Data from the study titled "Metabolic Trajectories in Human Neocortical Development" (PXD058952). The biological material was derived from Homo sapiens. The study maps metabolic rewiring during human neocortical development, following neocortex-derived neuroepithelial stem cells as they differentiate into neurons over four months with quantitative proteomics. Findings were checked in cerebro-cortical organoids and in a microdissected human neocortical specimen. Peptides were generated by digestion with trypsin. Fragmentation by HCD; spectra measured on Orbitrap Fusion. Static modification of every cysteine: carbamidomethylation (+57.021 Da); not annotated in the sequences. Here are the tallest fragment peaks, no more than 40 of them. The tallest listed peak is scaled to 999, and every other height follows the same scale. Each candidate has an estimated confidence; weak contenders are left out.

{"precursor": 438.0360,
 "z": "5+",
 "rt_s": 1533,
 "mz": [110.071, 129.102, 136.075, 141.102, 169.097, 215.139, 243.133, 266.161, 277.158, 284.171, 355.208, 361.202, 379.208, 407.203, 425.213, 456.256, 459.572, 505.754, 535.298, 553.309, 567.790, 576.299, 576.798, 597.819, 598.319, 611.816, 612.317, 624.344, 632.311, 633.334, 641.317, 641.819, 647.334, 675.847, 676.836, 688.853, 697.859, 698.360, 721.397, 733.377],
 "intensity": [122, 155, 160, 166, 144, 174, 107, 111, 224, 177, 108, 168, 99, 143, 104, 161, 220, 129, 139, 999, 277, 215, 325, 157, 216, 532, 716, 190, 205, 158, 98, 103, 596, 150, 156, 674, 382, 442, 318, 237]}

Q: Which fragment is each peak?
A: {"284.17": "y2", "355.21": "y3", "456.26": "y4", "553.31": "y5", "277.16": "y5²⁺", "624.34": "y6", "721.40": "y7", "361.20": "y7²⁺", "243.13": "b2", "576.30": "b12²⁺", "611.82": "b13²⁺", "647.33": "b14²⁺", "697.86": "b15²⁺", "733.38": "b16²⁺", "129.10": "y1-H2O", "266.16": "y2-H2O", "535.30": "y5-H2O", "567.79": "b12-NH3²⁺", "688.85": "b15-H2O²⁺", "215.14": "a2", "141.10": "int. AP-CO", "169.10": "int. AP", "407.20": "int. PTAH", "110.07": "immonium H", "612.32": "b13²⁺ M+1", "698.36": "b15²⁺ M+1"}

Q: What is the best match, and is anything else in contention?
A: LEGGGERRGAPAAATAPAPTAHK, probability 99%

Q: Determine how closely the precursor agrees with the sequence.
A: Error +3.8 ppm vs. calculated m/z 438.0343.

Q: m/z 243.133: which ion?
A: The peak at m/z 243.133 comes from b2, that is, the first 2 residues (LE), charge 1+.

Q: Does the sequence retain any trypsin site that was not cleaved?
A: missed=2; after R7 and R8.